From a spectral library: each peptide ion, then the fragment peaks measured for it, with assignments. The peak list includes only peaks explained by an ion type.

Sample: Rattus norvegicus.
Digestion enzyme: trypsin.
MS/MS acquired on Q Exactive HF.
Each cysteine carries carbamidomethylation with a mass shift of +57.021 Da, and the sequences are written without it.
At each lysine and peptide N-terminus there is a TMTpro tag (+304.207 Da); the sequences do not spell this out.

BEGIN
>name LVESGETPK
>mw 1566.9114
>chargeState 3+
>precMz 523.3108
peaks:
145.061 = 3 <int(SG)>
159.076 = 2 <int(GE-CO)>
187.071 = 7 <int(GE)>
213.087 = 4 <int(ET-H2O)>
231.097 = 2 <int(ET)>
256.093 = 1 <int(ESG-H2O)>
270.108 = 1 <int(GET-H2O)>
274.103 = 3 <int(ESG)>
288.119 = 2 <int(GET)>
305.214 = 13 <tag ion>
375.151 = 1 <int(SGET)>
390.303 = 5 <a1>
418.298 = 27 <b1>
451.320 = 39 <y1>
489.371 = 2 <a2>
517.366 = 28 <b2>
548.372 = 100 <y2>
618.414 = 3 <a3>
631.411 = 2 <y3-H2O>
646.409 = 28 <b3>
649.420 = 6 <y3>
705.448 = 1 <a4>
715.430 = 7 <b4-H2O>
733.441 = 12 <b4>
772.452 = 5 <b5-H2O>
790.462 = 25 <b5>
891.510 = 7 <a6>
919.505 = 22 <b6>
1002.540 = 1 <b7-H2O>
1020.551 = 3 <b7>
END
Confidence: almost certain, 99%

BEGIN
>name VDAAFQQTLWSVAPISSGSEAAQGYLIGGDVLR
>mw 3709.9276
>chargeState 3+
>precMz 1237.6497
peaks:
120.081 = 12 <immonium F>
159.092 = 18 <immonium W>
175.119 = 11 <y1>
183.149 = 8 <int(PI-CO)>
211.144 = 4 <int(PI)>
257.124 = 5 <int(QQ)>
276.134 = 6 <int(FQ)>
288.203 = 4 <y2>
298.176 = 5 <int(PIS)>
387.271 = 14 <y3>
404.283 = 8 <b1>
519.310 = 10 <b2>
559.317 = 7 <y5>
590.347 = 11 <b3>
616.341 = 48 <y6>
661.384 = 53 <b4>
729.425 = 19 <y7>
780.457 = 4 <a5>
808.452 = 67 <b5>
825.480 = 4 <y8-NH3>
842.509 = 21 <y8>
936.511 = 59 <b6>
1005.573 = 8 <y9>
1062.594 = 34 <y10>
1064.570 = 39 <b7>
1137.623 = 4 <a8>
1147.606 = 100 <b8-H2O>
1165.617 = 80 <b8>
1173.631 = 5 <y11-NH3>
1190.653 = 21 <y11>
1260.690 = 83 <b9-H2O>
1278.702 = 46 <b9>
1332.730 = 24 <y13>
1436.785 = 4 <a10>
1446.760 = 4 <b10-H2O>
1461.769 = 8 <y14>
1464.780 = 48 <b10>
1533.803 = 17 <b11-H2O>
1548.802 = 8 <y15>
1551.812 = 15 <b11>
1605.823 = 19 <y16>
1632.870 = 14 <b12-H2O>
1692.854 = 14 <y17>
1721.918 = 15 <b13>
1779.887 = 20 <y18>
1892.974 = 4 <y19>
1972.007 = 7 <y20-H2O>
1990.024 = 66 <y20>
2061.061 = 20 <y21>
2247.169 = 4 <y23>
END
Confidence: almost certain, 99%